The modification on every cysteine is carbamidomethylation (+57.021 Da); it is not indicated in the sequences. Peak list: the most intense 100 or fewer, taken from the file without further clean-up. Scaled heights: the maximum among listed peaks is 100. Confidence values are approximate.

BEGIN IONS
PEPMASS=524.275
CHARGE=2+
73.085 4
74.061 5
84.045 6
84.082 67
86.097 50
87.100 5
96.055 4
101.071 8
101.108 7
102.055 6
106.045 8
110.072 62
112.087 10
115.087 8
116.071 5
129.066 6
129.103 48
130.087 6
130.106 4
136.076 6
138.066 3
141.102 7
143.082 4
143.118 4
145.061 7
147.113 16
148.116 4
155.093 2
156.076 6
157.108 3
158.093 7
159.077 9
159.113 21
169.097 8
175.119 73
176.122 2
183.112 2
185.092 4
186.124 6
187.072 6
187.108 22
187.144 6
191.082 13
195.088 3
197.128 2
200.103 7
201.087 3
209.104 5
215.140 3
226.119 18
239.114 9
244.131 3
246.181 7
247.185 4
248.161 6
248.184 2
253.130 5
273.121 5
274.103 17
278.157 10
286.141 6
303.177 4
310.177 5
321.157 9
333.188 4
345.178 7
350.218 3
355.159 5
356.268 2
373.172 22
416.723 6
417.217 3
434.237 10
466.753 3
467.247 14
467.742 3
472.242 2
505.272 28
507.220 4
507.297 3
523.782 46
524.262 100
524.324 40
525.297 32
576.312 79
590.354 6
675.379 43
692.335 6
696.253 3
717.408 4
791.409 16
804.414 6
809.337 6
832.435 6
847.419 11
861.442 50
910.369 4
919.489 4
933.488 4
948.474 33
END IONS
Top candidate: VSGEVAATSAR, 99%
Modifications: none
Elemental formula: C42H74N14O17
Monoisotopic mass: 1046.5356 Da
Intensity explained: 40%
Species: Streptomyces rimosus
Ions assigned: 74.061 imm T | 84.045 imm E-H2O | 102.055 imm E | 112.087 imm R-NH3 | 115.087 AA-CO internal | 143.082 AA internal | 145.061 SG internal | 157.108 y1-H2O | 158.093 y1-NH3 | 159.077 SA internal | 159.113 a2 | 169.097 b2-H2O | 175.119 y1 | 176.122 y1 isotope | 187.072 GE internal | 187.108 b2 | 226.119 b3-H2O | 244.131 b3 | 274.103 SGE internal | 286.141 GEV internal | 333.188 y3 | 345.178 a4 | 355.159 b4-H2O | 373.172 b4 | 434.237 y4 | 472.242 b5 | 505.272 y5 | 576.312 y6 | 675.379 y7 | 804.414 y8 | 861.442 y9 | 948.474 y10

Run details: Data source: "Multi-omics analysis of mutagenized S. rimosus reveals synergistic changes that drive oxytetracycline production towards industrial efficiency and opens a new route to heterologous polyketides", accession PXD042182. The origin of the sample is Streptomyces rimosus subsp. rimosus. The sample: material: cells. The enzyme used for digestion was trypsin. Spectra from Q Exactive HF. Fragments with a clear isotope pattern were recalculated as singly charged ions.